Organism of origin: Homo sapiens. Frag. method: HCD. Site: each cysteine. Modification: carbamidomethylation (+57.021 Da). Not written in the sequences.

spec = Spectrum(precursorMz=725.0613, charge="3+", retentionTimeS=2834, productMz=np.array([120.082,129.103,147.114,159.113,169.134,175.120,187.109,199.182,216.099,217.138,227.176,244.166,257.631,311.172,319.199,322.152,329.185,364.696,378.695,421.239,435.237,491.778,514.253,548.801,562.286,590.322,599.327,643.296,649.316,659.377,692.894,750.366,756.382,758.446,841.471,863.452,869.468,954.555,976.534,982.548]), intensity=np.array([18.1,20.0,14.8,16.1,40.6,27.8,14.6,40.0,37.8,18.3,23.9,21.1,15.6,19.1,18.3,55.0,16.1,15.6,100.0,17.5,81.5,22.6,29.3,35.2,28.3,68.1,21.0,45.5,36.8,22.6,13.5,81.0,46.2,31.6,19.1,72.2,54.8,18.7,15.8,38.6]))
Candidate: RYGHELLINTLITSGADTAK
ID confidence: 0.99
Competing matches: none in contention
PTMs: none
Theoretical neutral mass: 2172.1539 Da
Precursor mass error: +3.8 ppm
Share of listed intensity explained: 81%
Cleavages seen: 13 of 19
Neutral mass: 2172.162 Da
What each peak is: y(1)-H2O = 129.103 | y(1) = 147.114 | internal-LL-CO = 199.182 | internal-NT = 216.099 | internal-LL = 227.176 | b(4) 2+ = 257.631 | internal-INT-H2O = 311.172 | y(3) = 319.199 | b(5) 2+ = 322.152 | internal-INT = 329.185 | b(6) 2+ = 378.695 | b(7) 2+ = 435.237 | b(8) 2+ = 491.778 | b(4) = 514.253 | b(9) 2+ = 548.801 | y(6) = 562.286 | b(10)-H2O 2+ = 590.322 | b(10) 2+ = 599.327 | b(5) = 643.296 | y(7) = 649.316 | y(8) = 750.366 | b(6) = 756.382 | a(7) = 841.471 | y(9) = 863.452 | b(7) = 869.468 | a(8) = 954.555 | y(10) = 976.534 | b(8) = 982.548